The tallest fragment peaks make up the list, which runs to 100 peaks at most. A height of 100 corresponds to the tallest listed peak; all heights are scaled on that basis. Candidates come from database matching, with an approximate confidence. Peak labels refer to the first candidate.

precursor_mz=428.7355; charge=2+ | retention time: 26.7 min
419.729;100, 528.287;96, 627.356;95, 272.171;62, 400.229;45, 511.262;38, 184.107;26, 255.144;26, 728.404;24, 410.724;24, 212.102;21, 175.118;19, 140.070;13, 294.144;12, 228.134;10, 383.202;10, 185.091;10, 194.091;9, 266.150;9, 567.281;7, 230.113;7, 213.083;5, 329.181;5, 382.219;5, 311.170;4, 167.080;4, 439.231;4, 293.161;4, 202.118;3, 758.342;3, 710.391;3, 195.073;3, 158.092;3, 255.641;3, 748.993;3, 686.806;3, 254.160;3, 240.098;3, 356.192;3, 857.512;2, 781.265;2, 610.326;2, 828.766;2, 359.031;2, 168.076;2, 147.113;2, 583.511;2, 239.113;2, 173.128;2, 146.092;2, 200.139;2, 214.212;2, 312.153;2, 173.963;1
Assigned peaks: {"y1 +R": 175.118, "y2 +P": 272.171, "y3 +Q": 400.229, "y4 +Q": 528.287, "y5 +V": 627.356, "y6 +T": 728.404, "b2 +QT": 230.113, "b3 +V": 329.181, "y1-NH3": 158.092, "y2-H2O": 254.160, "y2-NH3": 255.144, "y3-H2O": 382.219, "y3-NH3": 383.202, "y4-NH3": 511.262, "y5-NH3": 610.326, "y6-H2O": 710.391, "y6-NH3^2+": 356.192, "b2-H2O": 212.102, "b2-NH3": 213.083, "b3-H2O": 311.170, "b3-NH3": 312.153, "b4-H2O": 439.231, "b5-H2O": 567.281, "a2": 202.118, "prec-H2O^2+": 419.729, "int. VQ-CO": 200.139, "int. VQ": 228.134}
Best match: QTVQQPR 0.99
Mods: none; Theoretical neutral mass: 855.4563 Da; Error: +0.2 ppm; Matched intensity: 80%; Bonds covered: 6 of 6; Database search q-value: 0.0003; Residues whose order the peaks leave open: none

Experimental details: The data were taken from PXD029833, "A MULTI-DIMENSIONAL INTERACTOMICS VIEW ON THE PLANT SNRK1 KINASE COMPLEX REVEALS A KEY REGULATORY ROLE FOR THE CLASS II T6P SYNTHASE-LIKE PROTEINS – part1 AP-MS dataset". This one is from Arabidopsis thaliana. Digestion of the proteins employed trypsin.